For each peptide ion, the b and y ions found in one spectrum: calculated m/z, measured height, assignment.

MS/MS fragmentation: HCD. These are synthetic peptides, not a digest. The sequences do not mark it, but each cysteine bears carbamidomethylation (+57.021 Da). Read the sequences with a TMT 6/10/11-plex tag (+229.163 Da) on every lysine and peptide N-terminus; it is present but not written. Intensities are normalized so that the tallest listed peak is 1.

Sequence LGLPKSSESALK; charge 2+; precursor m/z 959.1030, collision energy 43
-----
343.254: 0.350 "b1"
376.276: 0.450 "y1"
400.276: 1.000 "b2"
432.255: 0.070 "y6²⁺"
489.360: 0.140 "y2"
513.360: 0.400 "b3"
560.397: 0.060 "y3"
610.413: 0.010 "b4"
635.892: 0.040 "b8²⁺"
647.429: 0.100 "y4"
654.400: 0.020 "y8²⁺"
679.408: 0.020 "b9²⁺"
702.927: 0.090 "y9²⁺"
714.927: 0.010 "b10²⁺"
776.472: 0.030 "y5"
863.504: 0.040 "y6"
950.536: 0.070 "y7"
967.670: 0.050 "b5"
1054.703: 0.020 "b6"
1270.777: 0.030 "b8"
1357.809: 0.020 "b9"
1404.846: 0.050 "y9"
1428.846: 0.010 "b10"
-----

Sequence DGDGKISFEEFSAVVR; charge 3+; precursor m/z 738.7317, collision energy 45
-----
175.119: 1.000 "y1"
274.187: 0.130 "y2"
345.197: 0.450 "b1"
373.256: 0.050 "y3"
402.219: 0.080 "b2"
444.293: 0.100 "y4"
466.266: 0.230 "b5²⁺"
517.246: 0.580 "b3"
522.808: 0.140 "b6²⁺"
531.325: 0.110 "y5"
566.324: 0.230 "b7²⁺"
574.267: 0.100 "b4"
639.858: 0.170 "b8²⁺"
678.393: 0.280 "y6"
704.380: 0.330 "b9²⁺"
768.901: 0.410 "b10²⁺"
807.436: 0.230 "y7"
842.435: 0.100 "b11²⁺"
849.475: 0.070 "y13²⁺"
885.951: 0.060 "b12²⁺"
921.470: 0.040 "b13²⁺"
931.525: 0.040 "b5"
935.499: 0.050 "y15²⁺"
936.479: 0.090 "y8"
1020.538: 0.060 "b15²⁺"
1083.547: 0.080 "y9"
1170.579: 0.240 "y10"
1283.663: 0.110 "y11"
-----

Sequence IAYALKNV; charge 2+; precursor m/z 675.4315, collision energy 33
-----
343.254: 1.000 "b1"
414.291: 0.610 "b2"
559.871: 0.770 "b6²⁺"
577.355: 0.350 "b3"
589.387: 0.310 "y3"
616.892: 0.690 "b7²⁺"
648.392: 0.330 "b4"
702.471: 0.290 "y4"
761.476: 0.220 "b5"
773.508: 0.320 "y5"
936.572: 0.340 "y6"
1007.609: 0.650 "y7"
-----

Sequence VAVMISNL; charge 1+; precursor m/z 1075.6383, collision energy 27
-----
246.145: 0.010 "y2"
329.239: 0.240 "b1"
333.177: 0.010 "y3"
400.276: 0.300 "b2"
446.261: 0.020 "y4"
499.344: 0.680 "b3"
577.301: 0.010 "y5"
630.385: 0.910 "b4"
743.469: 1.000 "b5"
747.407: 0.030 "y7"
830.501: 0.410 "b6"
944.544: 0.240 "b7"
-----

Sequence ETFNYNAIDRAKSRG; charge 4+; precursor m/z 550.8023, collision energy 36
-----
301.861: 1.000 "y6³⁺"
359.213: 0.200 "b1"
374.237: 0.100 "y5²⁺"
452.288: 0.200 "y6²⁺"
460.260: 0.500 "b2"
493.946: 0.200 "y11³⁺"
566.343: 0.300 "y8²⁺"
601.862: 0.300 "y9²⁺"
607.329: 0.500 "b3"
614.666: 0.200 "y14³⁺"
658.883: 0.400 "y10²⁺"
721.372: 0.700 "b4"
740.415: 0.200 "y11²⁺"
797.437: 0.100 "y12²⁺"
884.435: 0.200 "b5"
921.495: 0.100 "y14²⁺"
1297.626: 0.100 "b9"
-----

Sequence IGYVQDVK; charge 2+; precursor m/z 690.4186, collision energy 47
-----
343.254: 0.650 "b1"
376.276: 1.000 "y1"
400.276: 0.930 "b2"
475.344: 0.680 "y2"
563.339: 0.600 "b3"
590.371: 0.130 "y3"
662.407: 0.160 "b4"
718.430: 0.090 "y4"
790.466: 0.070 "b5"
817.498: 0.040 "y5"
905.493: 0.210 "b6"
1037.583: 0.040 "y7"
-----

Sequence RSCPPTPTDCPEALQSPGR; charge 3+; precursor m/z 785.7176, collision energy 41
-----
165.100: 0.030 "y3²⁺"
175.119: 0.550 "y1"
193.639: 0.280 "b1²⁺"
232.140: 0.070 "y2"
237.155: 0.170 "b2²⁺"
317.171: 0.300 "b3²⁺"
329.193: 0.600 "y3"
365.697: 1.000 "b4²⁺"
386.271: 0.320 "b1"
414.223: 0.430 "b5²⁺"
416.225: 0.390 "y4"
464.747: 0.180 "b6²⁺"
473.303: 0.460 "b2"
544.284: 0.210 "y5"
563.797: 0.040 "b8²⁺"
621.311: 0.250 "b9²⁺"
633.334: 0.220 "b3"
657.368: 0.210 "y6"
701.326: 0.040 "b10²⁺"
728.405: 0.420 "y7"
730.387: 0.070 "b4"
827.440: 0.070 "b5"
857.448: 0.210 "y8"
928.487: 0.130 "b6"
954.500: 0.380 "y9"
1114.531: 0.220 "y10"
1126.588: 0.030 "b8"
1229.558: 0.050 "y11"
1241.615: 0.160 "b9"
1330.606: 0.030 "y12"
1427.658: 0.030 "y13"
-----

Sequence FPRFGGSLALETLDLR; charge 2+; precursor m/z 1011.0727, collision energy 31
-----
175.119: 0.110 "y1"
288.203: 1.000 "y2"
377.239: 0.060 "b1"
403.230: 0.010 "y3"
617.362: 0.070 "y5"
630.393: 0.020 "b3"
702.896: 0.030 "b11²⁺"
753.419: 0.040 "b12²⁺"
822.957: 0.050 "y15²⁺"
867.475: 0.120 "b14²⁺"
924.017: 0.020 "b15²⁺"
1404.784: 0.030 "b11"
1733.942: 0.070 "b14"
-----

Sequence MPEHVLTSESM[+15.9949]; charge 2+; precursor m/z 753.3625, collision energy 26
-----
166.053: 0.224 "y1"
253.085: 0.566 "y2"
361.211: 0.158 "b1"
382.128: 0.066 "y3"
412.220: 0.500 "b5²⁺"
468.762: 0.474 "b6²⁺"
469.160: 0.303 "y4"
519.286: 0.434 "b7²⁺"
562.802: 0.171 "b8²⁺"
570.208: 0.342 "y5"
587.306: 0.171 "b3"
627.323: 0.816 "b9²⁺"
670.840: 1.000 "b10²⁺"
683.292: 0.290 "y6"
724.365: 0.566 "b4"
782.360: 0.079 "y7"
823.433: 0.908 "b5"
919.419: 0.053 "y8"
936.517: 0.921 "b6"
1037.565: 0.460 "b7"
1124.597: 0.145 "b8"
1145.514: 0.118 "y10"
1253.640: 0.355 "b9"
1340.672: 0.092 "b10"
-----

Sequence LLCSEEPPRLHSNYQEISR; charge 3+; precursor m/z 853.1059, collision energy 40
-----
175.119: 0.900 "y1"
262.151: 0.140 "y2"
343.254: 0.700 "b1"
375.235: 0.230 "y3"
456.338: 0.300 "b2"
616.369: 0.250 "b3"
632.336: 0.100 "y5"
656.350: 0.170 "b9²⁺"
703.401: 0.240 "b4"
750.389: 0.170 "y12²⁺"
781.422: 0.160 "b11²⁺"
795.400: 0.180 "y6"
798.916: 1.000 "y13²⁺"
824.938: 0.080 "b12²⁺"
832.444: 0.610 "b5"
863.437: 0.090 "y14²⁺"
881.959: 0.100 "b13²⁺"
909.442: 0.140 "y7"
961.486: 0.630 "b6"
963.491: 0.140 "b14²⁺"
971.474: 0.100 "y16²⁺"
996.474: 0.460 "y8"
1051.490: 0.140 "y17²⁺"
1092.041: 0.080 "b16²⁺"
1108.032: 0.130 "y18²⁺"
1133.533: 0.280 "y9"
1192.099: 0.090 "b18²⁺"
1246.617: 0.280 "y10"
-----

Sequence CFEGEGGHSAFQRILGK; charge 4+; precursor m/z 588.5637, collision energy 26
-----
376.276: 0.158 "y1"
390.201: 0.105 "b1"
433.297: 0.211 "y2"
462.612: 0.211 "y10³⁺"
500.626: 0.211 "y12³⁺"
537.269: 0.105 "b2"
545.850: 0.105 "y7²⁺"
546.381: 0.158 "y3"
552.242: 0.105 "b8²⁺"
562.648: 0.105 "y14³⁺"
564.930: 0.053 "b13³⁺"
581.369: 0.368 "y8²⁺"
595.759: 0.105 "b9²⁺"
624.885: 1.000 "y9²⁺"
666.312: 0.158 "b3"
693.414: 0.158 "y10²⁺"
721.925: 0.105 "y11²⁺"
723.333: 0.105 "b4"
750.436: 0.211 "y12²⁺"
843.468: 0.105 "y14²⁺"
852.376: 0.211 "b5"
909.397: 0.105 "b6"
966.419: 0.368 "b7"
-----

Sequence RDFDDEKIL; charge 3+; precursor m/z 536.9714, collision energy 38
-----
132.102: 0.100 "y1"
193.639: 0.050 "b1²⁺"
245.186: 0.070 "y2"
251.153: 0.380 "b2²⁺"
324.687: 0.030 "b3²⁺"
382.200: 1.000 "b4²⁺"
439.714: 0.990 "b5²⁺"
481.274: 0.080 "y6²⁺"
501.298: 0.040 "b2"
504.235: 0.180 "b6²⁺"
602.444: 0.180 "y3"
648.367: 0.060 "b3"
682.864: 0.180 "b7²⁺"
731.486: 0.260 "y4"
739.406: 0.020 "b8²⁺"
763.394: 0.060 "b4"
846.513: 0.190 "y5"
878.421: 0.080 "b5"
961.540: 0.010 "y6"
1007.463: 0.050 "b6"
1108.609: 0.040 "y7"
-----

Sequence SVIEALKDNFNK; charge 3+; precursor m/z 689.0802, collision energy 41
-----
317.202: 0.810 "b1"
376.219: 0.030 "y4²⁺"
376.276: 0.460 "y1"
416.271: 0.850 "b2"
490.319: 0.400 "y2"
529.355: 0.490 "b3"
600.392: 0.130 "b7²⁺"
612.361: 0.140 "y6²⁺"
637.387: 0.240 "y3"
657.905: 0.390 "b8²⁺"
658.397: 1.000 "b4"
668.903: 0.110 "y7²⁺"
704.422: 0.240 "y8²⁺"
714.927: 0.170 "b9²⁺"
729.434: 0.610 "b5"
751.430: 0.690 "y4"
768.943: 0.120 "y9²⁺"
788.461: 0.060 "b10²⁺"
825.485: 0.170 "y10²⁺"
842.518: 0.280 "b6"
845.482: 0.140 "b11²⁺"
866.457: 0.440 "y5"
875.019: 0.060 "y11²⁺"
1223.715: 0.070 "y6"
1314.803: 0.030 "b8"
1336.799: 0.050 "y7"
1407.836: 0.040 "y8"
1536.879: 0.040 "y9"
-----